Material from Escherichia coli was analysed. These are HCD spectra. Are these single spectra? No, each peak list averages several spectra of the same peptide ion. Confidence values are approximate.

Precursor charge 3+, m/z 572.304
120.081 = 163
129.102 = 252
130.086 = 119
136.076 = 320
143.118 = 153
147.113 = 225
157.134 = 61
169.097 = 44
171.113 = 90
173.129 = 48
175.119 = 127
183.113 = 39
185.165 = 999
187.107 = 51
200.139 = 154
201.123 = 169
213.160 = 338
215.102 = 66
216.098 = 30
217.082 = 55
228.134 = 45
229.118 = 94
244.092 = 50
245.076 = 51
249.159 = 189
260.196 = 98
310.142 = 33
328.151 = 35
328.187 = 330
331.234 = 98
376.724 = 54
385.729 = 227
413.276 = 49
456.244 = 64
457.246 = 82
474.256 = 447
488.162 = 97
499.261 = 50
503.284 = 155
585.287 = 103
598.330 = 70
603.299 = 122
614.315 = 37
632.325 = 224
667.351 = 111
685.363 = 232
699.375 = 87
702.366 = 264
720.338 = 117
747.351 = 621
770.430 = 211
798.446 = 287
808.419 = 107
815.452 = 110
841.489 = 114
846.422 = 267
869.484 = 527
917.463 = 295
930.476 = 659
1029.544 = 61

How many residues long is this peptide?
Length: 17 residues.

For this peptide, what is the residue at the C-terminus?
Lysine, i.e. K.

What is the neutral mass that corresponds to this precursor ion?
From (m/z − 1.00728) × 3 we get 1713.890 Da.

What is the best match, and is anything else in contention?
VGGRVESLAVDEGDAIK
Assignment confidence: 0.99

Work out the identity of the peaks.
a2 129.10
y1-NH3 130.09
y1 147.11
internal-GDA 244.09
y2 260.20
y3 331.23
y5 503.28
b6 598.33
y6-H2O 614.32
y6 632.33
b7-H2O 667.35
b7 685.36
y7 747.35
b8 798.45
y16++ 808.42
a9 841.49
y8 846.42
b9 869.48
y9 917.46